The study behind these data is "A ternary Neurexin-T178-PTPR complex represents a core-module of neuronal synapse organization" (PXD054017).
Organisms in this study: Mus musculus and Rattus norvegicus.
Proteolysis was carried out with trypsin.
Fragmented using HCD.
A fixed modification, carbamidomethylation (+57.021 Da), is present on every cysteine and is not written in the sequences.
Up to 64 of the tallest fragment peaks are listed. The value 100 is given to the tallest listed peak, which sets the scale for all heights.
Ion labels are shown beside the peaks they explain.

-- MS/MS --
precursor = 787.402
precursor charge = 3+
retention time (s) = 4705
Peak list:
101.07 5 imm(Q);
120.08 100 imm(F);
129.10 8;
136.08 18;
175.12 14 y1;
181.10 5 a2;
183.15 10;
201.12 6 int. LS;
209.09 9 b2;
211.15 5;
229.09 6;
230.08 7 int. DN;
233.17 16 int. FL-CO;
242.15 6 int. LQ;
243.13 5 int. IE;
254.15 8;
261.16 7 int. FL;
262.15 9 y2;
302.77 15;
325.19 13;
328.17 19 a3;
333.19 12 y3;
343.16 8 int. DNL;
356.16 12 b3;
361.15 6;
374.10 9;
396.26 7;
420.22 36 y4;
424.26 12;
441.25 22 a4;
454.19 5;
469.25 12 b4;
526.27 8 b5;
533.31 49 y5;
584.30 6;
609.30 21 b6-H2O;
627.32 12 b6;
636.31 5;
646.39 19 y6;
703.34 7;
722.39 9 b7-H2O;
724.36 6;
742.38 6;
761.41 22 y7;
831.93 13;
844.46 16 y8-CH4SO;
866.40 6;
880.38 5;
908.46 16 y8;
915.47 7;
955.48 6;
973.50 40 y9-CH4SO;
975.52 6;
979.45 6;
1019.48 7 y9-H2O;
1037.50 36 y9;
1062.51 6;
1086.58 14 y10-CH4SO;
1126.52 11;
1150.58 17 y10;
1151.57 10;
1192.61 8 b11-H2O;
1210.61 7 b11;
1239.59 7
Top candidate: [-17.0265]-QPFLGTLQDNLIEM[+15.9949]DILSASR
Confidence: very strong, 99%
Competing matches: none
PTMs: cyclisation to pyroglutamate on the N-terminus and oxidation on M14
Elemental formula: C103H166N26O35S
Matched intensity: 72%
Bonds covered: 15 of 20
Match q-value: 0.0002